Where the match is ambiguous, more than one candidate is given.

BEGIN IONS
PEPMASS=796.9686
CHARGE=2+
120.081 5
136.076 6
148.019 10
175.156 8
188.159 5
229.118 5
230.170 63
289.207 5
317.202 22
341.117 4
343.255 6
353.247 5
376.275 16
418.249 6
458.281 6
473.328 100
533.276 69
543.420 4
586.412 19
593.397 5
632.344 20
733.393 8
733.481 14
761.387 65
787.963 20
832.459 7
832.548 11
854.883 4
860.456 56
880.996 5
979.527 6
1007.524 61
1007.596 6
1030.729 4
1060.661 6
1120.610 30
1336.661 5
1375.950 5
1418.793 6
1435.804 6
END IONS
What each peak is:
y1 +K[TMT6plex]: 376.275
y2 +P: 473.328
y3 +L: 586.412
y4 +F: 733.481
y5 +V: 832.548
y7 +VE: 1060.661
b1 +[TMT6plex]-S: 317.202
b2 +T: 418.249
b3 +D: 533.276
b4 +V: 632.344
b5 +E: 761.387
b6 +V: 860.456
b7 +F: 1007.524
b8 +L: 1120.610
a1: 289.207
a5: 733.393
a6: 832.459
a7: 979.527
p-H2O^2: 787.963
int. VE: 229.118
imm. F: 120.081
whole tag: 230.170
Best candidate: [TMT6plex]-STDVEVFLPK[TMT6plex]
Confidence: confident, 99%
Not ruled out: -
Calculated monoisotopic mass: 1591.9227 Da
Error: -0.0 ppm
Explained intensity: 86%
Backbone bonds with an ion: 9 of 9
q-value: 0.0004
Protein match: Leukocyte elastase inhibitor (Serpinb9, O08797)
Location: 262-271
Stretches of unproven order: none

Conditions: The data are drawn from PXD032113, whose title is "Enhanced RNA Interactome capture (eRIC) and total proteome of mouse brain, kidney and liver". The analysed material came from Mus musculus. Organ cryosections UV-crosslinked (254 nm) or not, lysed, poly(A) RNPs captured on LNA2.T beads and RNase-eluted; SP3 digestion, TMT10plex labelling, high-pH fractionation; nano-LC C18 on Orbitrap Fusion Lumos, positive DDA. Recorded for this sample: strain: C57BL/6J; genotype: wild type. For digestion, trypsin was used. Tandem mass spectra were obtained on Orbitrap Fusion Lumos.